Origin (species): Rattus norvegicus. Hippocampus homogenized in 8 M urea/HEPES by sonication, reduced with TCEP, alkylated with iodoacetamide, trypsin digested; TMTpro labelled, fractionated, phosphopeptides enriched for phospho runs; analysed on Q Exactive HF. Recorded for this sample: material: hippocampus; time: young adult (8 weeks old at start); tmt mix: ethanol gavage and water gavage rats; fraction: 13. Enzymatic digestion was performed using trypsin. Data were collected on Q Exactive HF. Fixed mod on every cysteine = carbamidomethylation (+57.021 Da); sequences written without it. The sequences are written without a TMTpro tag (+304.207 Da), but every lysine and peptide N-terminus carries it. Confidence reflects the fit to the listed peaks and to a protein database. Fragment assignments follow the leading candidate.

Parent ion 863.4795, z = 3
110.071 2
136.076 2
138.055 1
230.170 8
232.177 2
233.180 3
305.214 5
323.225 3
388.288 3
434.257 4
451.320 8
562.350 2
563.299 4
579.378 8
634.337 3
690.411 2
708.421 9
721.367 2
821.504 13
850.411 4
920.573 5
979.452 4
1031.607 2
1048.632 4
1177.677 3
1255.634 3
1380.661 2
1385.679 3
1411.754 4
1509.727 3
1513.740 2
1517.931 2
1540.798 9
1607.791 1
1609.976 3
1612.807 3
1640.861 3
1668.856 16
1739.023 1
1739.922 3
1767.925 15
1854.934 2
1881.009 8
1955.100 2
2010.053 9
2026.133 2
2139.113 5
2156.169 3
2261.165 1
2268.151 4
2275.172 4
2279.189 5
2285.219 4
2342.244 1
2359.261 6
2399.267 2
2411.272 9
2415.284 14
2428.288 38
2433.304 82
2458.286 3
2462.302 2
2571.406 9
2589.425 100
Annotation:
- 305.214: whole tag
- 434.257: b1
- 451.320: y1
- 562.350: y2-NH3
- 563.299: b2
- 579.378: y2
- 634.337: b3
- 690.411: y3-H2O
- 708.421: y3
- 721.367: b4
- 821.504: y4
- 850.411: b5
- 920.573: y5
- 979.452: b6
- 1031.607: y6-NH3
- 1048.632: y6
- 1177.677: y7
- 1411.754: b7
- 1540.798: b8
- 1609.976: y8
- 1640.861: a9
- 1668.856: b9
- 1739.023: y9
- 1739.922: a10
- 1767.925: b10
- 1881.009: b11
- 1955.100: y11
- 2010.053: b12
- 2026.133: y12
Suggested sequence: EEASEEKEQVLEQK (confident, 99%)
Modifications: only the fixed ones; Elemental formula: C93[13C]21H189N21[15N]6O39; Theoretical neutral mass: 2587.4163 Da; Mass error: +0.2 ppm; Explained intensity: 32%; Bonds covered: 13 of 13; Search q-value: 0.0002